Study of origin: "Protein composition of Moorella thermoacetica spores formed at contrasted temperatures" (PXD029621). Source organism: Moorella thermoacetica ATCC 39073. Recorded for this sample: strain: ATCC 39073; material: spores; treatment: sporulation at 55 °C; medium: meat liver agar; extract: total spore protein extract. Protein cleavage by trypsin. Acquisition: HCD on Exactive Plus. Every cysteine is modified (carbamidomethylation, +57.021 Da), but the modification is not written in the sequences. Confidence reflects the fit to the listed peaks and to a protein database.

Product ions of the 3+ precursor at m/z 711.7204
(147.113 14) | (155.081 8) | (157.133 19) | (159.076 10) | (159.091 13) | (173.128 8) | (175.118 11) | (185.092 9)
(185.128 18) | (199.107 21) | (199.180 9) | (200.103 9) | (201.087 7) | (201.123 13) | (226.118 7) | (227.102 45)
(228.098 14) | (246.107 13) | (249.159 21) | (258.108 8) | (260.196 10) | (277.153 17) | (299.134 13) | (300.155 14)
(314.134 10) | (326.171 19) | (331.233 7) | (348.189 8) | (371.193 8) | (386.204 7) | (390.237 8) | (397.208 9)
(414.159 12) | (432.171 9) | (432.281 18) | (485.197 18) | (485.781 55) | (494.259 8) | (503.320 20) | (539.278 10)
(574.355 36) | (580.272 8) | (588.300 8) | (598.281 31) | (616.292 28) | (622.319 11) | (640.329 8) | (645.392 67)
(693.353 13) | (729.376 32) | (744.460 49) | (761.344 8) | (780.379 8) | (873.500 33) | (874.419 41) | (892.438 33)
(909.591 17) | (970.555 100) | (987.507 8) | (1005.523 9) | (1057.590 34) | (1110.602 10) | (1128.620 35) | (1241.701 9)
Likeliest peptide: SGTADALIYLASPEVAAATALK (confidence 99%)
PTMs: none; Chemical formula: C95H157N23O32; Mass error: +1.3 ppm; Bond coverage: 17 of 21; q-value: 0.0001; Measured neutral mass: 2132.139 Da
Matched peaks: {"y10": 970.555, "y7": 645.392, "y10^2": 485.781, "y8": 744.460, "internal-PE": 227.102, "y6": 574.355, "y12": 1128.620, "y11": 1057.590, "b9": 892.438, "y9": 873.500, "b8": 729.376, "b7-H2O": 598.281, "b7": 616.292, "internal-IY-CO": 249.159, "internal-PE-CO": 199.107, "y5": 503.320, "internal-PEV": 326.171, "internal-AL-CO": 157.133, "b6-H2O": 485.197, "y4": 432.281, "internal-AL": 185.128, "internal-IY": 277.153, "internal-DAL": 300.155, "y1": 147.113, "b3-H2O": 228.098, "b4-H2O": 299.134, "b3": 246.107, "b5-H2O": 414.159, "internal-PEVAAA": 539.278, "internal-GT": 159.076, "y2": 260.196, "internal-SPE": 314.134, "b10": 1005.523, "y13": 1241.701, "internal-SP": 185.092, "b5": 432.171, "internal-PEVA": 397.208, "internal-ADAL": 371.193, "internal-YLA": 348.189, "internal-ADA": 258.108, "internal-LIY": 390.237, "b10-H2O": 987.507, "a7": 588.300, "y3": 331.233}